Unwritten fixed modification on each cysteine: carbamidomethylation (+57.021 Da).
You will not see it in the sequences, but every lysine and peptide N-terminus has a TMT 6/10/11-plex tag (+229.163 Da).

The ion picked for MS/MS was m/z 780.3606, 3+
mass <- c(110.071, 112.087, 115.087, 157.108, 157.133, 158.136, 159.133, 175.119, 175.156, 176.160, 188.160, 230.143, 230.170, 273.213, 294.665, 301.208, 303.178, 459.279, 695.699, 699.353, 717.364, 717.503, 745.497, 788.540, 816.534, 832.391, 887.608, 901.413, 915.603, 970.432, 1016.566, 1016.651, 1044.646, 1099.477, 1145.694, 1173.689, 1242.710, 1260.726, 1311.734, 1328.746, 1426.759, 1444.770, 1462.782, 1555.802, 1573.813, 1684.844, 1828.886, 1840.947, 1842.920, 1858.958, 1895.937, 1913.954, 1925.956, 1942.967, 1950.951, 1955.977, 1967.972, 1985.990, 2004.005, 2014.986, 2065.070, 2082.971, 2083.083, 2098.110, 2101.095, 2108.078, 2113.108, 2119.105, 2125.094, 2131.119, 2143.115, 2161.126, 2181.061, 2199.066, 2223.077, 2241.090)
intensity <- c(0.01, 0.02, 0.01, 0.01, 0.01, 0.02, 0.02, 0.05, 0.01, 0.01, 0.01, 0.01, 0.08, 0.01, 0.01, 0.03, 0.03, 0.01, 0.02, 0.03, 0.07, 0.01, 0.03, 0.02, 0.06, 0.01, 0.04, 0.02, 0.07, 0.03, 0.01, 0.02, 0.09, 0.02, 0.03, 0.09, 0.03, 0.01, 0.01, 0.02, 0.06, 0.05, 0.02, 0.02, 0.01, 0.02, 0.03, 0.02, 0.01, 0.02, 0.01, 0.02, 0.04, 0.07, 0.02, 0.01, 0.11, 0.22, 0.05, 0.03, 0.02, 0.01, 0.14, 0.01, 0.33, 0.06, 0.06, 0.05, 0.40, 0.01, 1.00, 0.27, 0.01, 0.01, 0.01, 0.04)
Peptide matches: {"ASKAVEES(ph)S(ph)DEERQR": "99%"}
Calculated monoisotopic mass: 2338.0609 Da | Matched intensity: 20% | Bond coverage: 12 of 14 | Taxon: Homo sapiens | Stretches of unproven order: S2-K3
Annotation: 112.087 [imm. R-NH3], 157.108 [y1-H2O], 175.119 [y1], 230.143 [y3^2+], 230.170 [cleaved tag], 273.213 [a1], 294.665 [y4^2+], 301.208 [b1], 303.178 [y2], 459.279 [y3], 699.353 [y5-H2O], 717.364 [y5], 717.503 [a3], 745.497 [b3], 788.540 [a4], 816.534 [b4], 832.391 [y6], 887.608 [a5], 901.413 [y7-H3PO4], 915.603 [b5], 1016.651 [a6], 1044.646 [b6], 1145.694 [a7], 1173.689 [b7], 1242.710 [b8-H3PO4]

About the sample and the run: The sample was obtained from Homo sapiens. Recorded for this sample: strain: SPC2 induced pluripotent stem cell line; material: iPSC-derived alveolar epithelial type 2 cells; time: day 113 of differentiation; medium: CK+DCI medium, 3D Matrigel alveolospheres. Proteolysis: trypsin. Data acquired on Q Exactive HF-X. These are deconvoluted peaks, so an ion of higher charge, the precursor included, can appear at its 1+ m/z.